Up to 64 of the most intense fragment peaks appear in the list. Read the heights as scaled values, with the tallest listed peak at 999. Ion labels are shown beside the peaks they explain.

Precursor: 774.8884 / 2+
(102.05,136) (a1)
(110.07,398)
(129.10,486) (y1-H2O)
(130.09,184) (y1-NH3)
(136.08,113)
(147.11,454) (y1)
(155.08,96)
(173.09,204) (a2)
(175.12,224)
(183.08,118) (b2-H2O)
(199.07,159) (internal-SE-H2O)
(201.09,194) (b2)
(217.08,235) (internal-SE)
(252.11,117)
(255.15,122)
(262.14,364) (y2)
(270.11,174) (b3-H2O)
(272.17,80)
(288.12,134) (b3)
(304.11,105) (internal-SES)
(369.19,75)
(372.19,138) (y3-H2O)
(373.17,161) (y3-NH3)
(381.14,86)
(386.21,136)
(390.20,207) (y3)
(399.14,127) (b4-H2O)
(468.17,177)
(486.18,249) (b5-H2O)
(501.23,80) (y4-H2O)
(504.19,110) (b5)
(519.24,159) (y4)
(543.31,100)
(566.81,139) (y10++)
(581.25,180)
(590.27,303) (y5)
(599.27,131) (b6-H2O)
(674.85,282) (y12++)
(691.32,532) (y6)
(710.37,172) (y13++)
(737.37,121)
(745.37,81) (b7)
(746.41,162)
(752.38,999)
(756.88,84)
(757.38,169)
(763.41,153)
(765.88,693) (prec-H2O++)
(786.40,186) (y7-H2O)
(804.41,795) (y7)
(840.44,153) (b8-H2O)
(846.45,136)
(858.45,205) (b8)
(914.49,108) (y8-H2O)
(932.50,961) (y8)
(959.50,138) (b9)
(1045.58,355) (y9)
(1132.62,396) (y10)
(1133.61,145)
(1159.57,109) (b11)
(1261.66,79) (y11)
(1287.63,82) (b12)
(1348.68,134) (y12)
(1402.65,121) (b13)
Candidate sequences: {"EASESIKLTAEQDK": 0.99}
Molecular formula: C64H109N17O27; Monoisotopic mass: 1547.7679 Da; Precursor error: -3.6 ppm; Intensity explained: 73%; Species: Vibrio cholerae; Residues the ladder does not order: none

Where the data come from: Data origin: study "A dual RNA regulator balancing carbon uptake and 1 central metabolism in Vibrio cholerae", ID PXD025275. Taxon: Vibrio cholerae O1 biovar El Tor str. N16961. Co-immunoprecipitation proteomics to identify proteins binding the small protein VcdP in Vibrio cholerae. Wild-type cells carrying an empty vector control or a SPA-tagged VcdP over-expression plasmid were pulled down with anti-FLAG antibody, in three replicates each. The proteins underwent trypsin digestion. Precursors were fragmented using HCD; instrument: Q Exactive Plus.